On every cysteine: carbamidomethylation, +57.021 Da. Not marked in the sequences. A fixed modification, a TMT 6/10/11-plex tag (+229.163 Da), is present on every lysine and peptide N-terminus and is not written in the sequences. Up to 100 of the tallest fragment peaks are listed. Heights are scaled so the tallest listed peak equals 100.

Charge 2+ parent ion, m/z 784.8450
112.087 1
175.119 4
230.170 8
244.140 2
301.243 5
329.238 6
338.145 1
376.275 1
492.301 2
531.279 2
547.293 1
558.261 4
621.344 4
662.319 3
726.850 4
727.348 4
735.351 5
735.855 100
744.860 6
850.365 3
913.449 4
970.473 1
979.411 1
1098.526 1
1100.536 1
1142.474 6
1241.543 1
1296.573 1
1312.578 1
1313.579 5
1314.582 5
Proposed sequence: VYEYEGQES(ph)R
Estimated confidence: confident, 99%
Alternative assignments: none in contention
Mods: phosphorylation on S9
Theoretical neutral mass: 1567.6759 Da
Matched intensity: 78%
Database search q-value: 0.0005
Order taken from the database: Y4-E5, E8-S9
Assignments:
Imm-R-NH3	112.087
y_1+	175.119
tag ion	230.170
y_2-H3PO4+	244.140
a_1+	301.243
b_1+	329.238
b_2+	492.301
y_5-H3PO4+	558.261
b_3+	621.344
precursor-H3PO4++	735.855
y_7-H3PO4+	850.365
b_5+	913.449
b_6+	970.473
y_8-H3PO4+	979.411
b_7+	1098.526
y_9-H3PO4+	1142.474

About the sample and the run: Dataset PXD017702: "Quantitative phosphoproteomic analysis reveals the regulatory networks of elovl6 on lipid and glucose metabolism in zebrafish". Sample origin: Danio rerio. Proteolysis: trypsin. Peptides were fragmented with HCD and the spectra were recorded on Q Exactive Plus.